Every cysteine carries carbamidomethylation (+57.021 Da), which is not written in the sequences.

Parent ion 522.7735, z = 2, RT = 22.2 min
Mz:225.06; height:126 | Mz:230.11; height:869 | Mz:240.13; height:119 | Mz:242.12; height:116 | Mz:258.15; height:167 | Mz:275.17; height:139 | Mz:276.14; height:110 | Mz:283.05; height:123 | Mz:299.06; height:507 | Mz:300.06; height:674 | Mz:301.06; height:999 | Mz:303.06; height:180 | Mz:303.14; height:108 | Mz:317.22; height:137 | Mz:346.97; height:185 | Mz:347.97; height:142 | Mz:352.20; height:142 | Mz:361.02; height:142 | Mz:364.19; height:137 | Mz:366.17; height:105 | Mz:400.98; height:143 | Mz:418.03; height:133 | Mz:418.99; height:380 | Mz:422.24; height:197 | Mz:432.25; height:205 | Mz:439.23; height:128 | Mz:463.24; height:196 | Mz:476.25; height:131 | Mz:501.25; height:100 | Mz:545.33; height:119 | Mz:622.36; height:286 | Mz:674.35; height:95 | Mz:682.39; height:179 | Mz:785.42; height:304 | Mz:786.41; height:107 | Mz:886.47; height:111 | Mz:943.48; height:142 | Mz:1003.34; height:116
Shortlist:
  TGTYK[Lactyl]FQK (confidence 0.90)
Formula: C48H73N11O15
Theoretical neutral mass: 1043.5288 Da
Explained intensity: 20%
Backbone bonds with an ion: 6 of 7
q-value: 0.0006
Protein: Long-chain fatty acid transport protein 4 (SLC27A4, Q6P1M0)
Protein positions: 591-598
Residues whose order the peaks leave open: Q7-K8
Fragment assignments: 785.42 y(5), 622.36 y(4), 422.24 y(3), 463.24 y(7)-H2O²⁺, 258.15 y(2)-NH3, 943.48 y(7), 275.17 y(2), 242.12 b(3)-H2O, 886.47 y(6)

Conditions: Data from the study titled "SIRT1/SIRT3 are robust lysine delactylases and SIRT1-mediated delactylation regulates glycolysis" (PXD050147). The specimen is from Homo sapiens. Conditions of this sample: strain: HepG2; material: cells; health: hepatoblastoma; genotype: SIRT1 knockout; extract: lysine lactylation peptide enrichment (pan anti-Kla). Proteolysis was carried out with trypsin. MS2 spectra: HCD, acquired on Q Exactive HF.